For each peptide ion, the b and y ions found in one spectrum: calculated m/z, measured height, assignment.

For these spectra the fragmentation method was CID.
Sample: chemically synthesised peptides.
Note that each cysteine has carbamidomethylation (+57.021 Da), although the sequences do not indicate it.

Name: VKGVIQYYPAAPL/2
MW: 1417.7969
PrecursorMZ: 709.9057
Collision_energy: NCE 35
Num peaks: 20
229.155 29 y2
300.192 4 y3
313.205 1 b6 2+
384.261 2 b4
468.282 20 y5
497.345 6 b5
560.313 1 b10 2+
625.403 6 b6
631.345 12 y6
644.358 7 b12 2+
660.372 3 y12 2+
788.466 11 b7
794.408 3 y7
922.467 6 y8
951.530 29 b8
1035.551 2 y9
1048.583 2 b9
1119.620 10 b10
1190.657 100 b11
1191.641 64 y11

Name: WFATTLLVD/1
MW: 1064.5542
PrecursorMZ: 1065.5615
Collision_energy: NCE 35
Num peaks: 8
334.155 3 b2
405.192 3 b3
560.329 7 y5
607.287 3 b5
720.372 36 b6
732.414 7 y7
833.456 63 b7
932.524 100 b8

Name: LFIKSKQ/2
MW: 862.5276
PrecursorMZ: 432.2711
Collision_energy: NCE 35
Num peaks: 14
147.076 14 y1
261.160 48 b2
275.171 2 y2
302.195 13 y5 2+
359.237 2 b6 2+
362.203 14 y3
374.244 10 b3
375.729 81 y6 2+
490.298 32 y4
502.339 4 b4
589.371 7 b5
603.382 100 y5
717.466 24 b6
750.451 10 y6

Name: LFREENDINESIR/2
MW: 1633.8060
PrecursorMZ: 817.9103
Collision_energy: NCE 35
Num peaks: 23
288.203 2 y2
375.235 14 y3
417.261 7 b3
504.278 4 y4
546.303 4 b4
566.275 1 b9 2+
618.321 9 y5
630.796 2 b10 2+
675.346 16 b5
687.834 9 y11 2+
731.405 100 y6
761.368 3 y12 2+
789.389 5 b6
846.432 7 y7
904.416 98 b7
960.474 24 y8
1017.500 10 b8
1089.517 12 y9
1131.543 6 b9
1218.560 16 y10
1260.585 22 b10
1347.618 6 b11
1460.702 10 b12

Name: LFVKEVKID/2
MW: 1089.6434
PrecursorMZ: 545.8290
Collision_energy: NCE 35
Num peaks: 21
244.665 2 b4 2+
247.129 21 y2
261.160 42 b2
358.721 3 b6 2+
360.228 11 b3
366.219 6 y6 2+
375.224 12 y3
415.753 39 y7 2+
422.768 15 b7 2+
474.292 17 y4
479.310 100 b8 2+
488.323 18 b4
489.287 35 y8 2+
603.335 23 y5
617.366 15 b5
716.434 38 b6
731.430 44 y6
830.498 47 y7
844.529 47 b7
957.613 2 b8
977.567 3 y8

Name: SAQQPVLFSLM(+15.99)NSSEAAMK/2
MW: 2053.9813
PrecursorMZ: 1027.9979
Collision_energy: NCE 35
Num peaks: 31
349.190 4 y3
415.194 6 b4
420.228 1 y4
549.270 5 y5
611.315 9 b6
636.302 4 y6
722.844 8 y13 2+
723.334 8 y7
724.399 13 b7
772.378 2 y14 2+
820.905 6 y15 2+
837.377 3 y8
871.467 35 b8
884.934 43 y16 2+
948.963 19 y17 2+
958.499 10 b9
984.412 48 y9
1071.583 5 b10
1097.497 17 y10
1184.529 100 y11
1218.619 3 b11
1331.597 69 y12
1332.662 6 b12
1419.694 5 b13
1444.681 39 y13
1506.726 2 b14
1543.750 6 y14
1635.768 1 b15
1640.802 100 y15
1777.843 4 b17
1908.883 5 b18

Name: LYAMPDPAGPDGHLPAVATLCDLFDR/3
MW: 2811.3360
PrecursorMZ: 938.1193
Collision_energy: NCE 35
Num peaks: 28
277.155 2 b2
348.192 11 b3
479.232 4 b4
550.298 2 y4
665.325 1 y5
689.345 4 y12 2+
691.312 2 b6
718.337 2 b14 2+
745.887 1 y13 2+
825.356 5 y6
842.927 1 y15 2+
851.917 3 b17 2+
859.402 1 b8
900.441 2 y16 2+
916.423 1 b9
977.478 4 y18 2+
994.501 3 b20 2+
1039.488 4 y8
1061.523 24 y20 2+
1110.525 4 y9
1119.036 3 y21 2+
1128.503 1 b11
1167.563 100 y22 2+
1209.593 1 y10
1233.083 9 y23 2+
1268.602 17 y24 2+
1377.683 5 y12
1435.667 1 b14

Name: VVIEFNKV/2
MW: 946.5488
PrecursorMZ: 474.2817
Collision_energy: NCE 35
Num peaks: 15
199.144 40 b2
246.181 3 y2
312.228 8 b3
360.224 6 y3
375.213 21 y6 2+
415.742 27 b7 2+
424.747 2 y7 2+
441.271 9 b4
507.293 14 y4
588.339 5 b5
636.335 22 y5
702.382 6 b6
749.419 100 y6
830.477 22 b7
848.488 5 y7

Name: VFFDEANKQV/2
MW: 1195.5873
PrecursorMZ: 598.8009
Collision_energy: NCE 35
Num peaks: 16
247.144 19 b2
374.240 3 y3
394.213 3 b3
475.733 6 y8 2+
488.283 6 y4
509.239 6 b4
540.261 100 b9 2+
549.267 6 y9 2+
559.320 9 y5
638.282 3 b5
709.319 3 b6
803.389 6 y7
823.362 6 b7
950.458 34 y8
951.457 28 b8
1079.516 12 b9

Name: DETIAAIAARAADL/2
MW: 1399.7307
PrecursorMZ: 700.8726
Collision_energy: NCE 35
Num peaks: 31
245.077 3 b2
247.129 33 y2
318.166 6 y3
346.124 5 b3
389.203 21 y4
459.209 7 b4
471.772 1 y10 2+
506.775 35 b10 2+
528.314 3 y11 2+
530.246 9 b5
542.293 53 b11 2+
545.304 40 y5
577.812 78 b12 2+
578.838 4 y12 2+
601.283 18 b6
616.341 48 y6
635.325 61 b13 2+
643.359 2 y13 2+
687.378 45 y7
714.367 15 b7
785.404 34 b8
800.462 23 y8
856.441 28 b9
871.500 19 y9
942.537 25 y10
1012.542 69 b10
1055.621 3 y11
1083.579 30 b11
1154.616 100 b12
1156.668 8 y12
1269.643 10 b13

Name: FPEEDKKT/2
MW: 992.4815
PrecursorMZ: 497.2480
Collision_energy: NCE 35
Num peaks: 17
245.128 8 b2
246.145 2 y4 2+
248.160 11 y2
373.671 4 b6 2+
374.171 6 b3
375.187 13 y6 2+
376.255 36 y3
423.714 62 y7 2+
437.719 100 b7 2+
491.282 28 y4
503.214 4 b4
618.241 44 b5
620.325 8 y5
746.336 14 b6
749.368 21 y6
846.420 6 y7
874.430 4 b7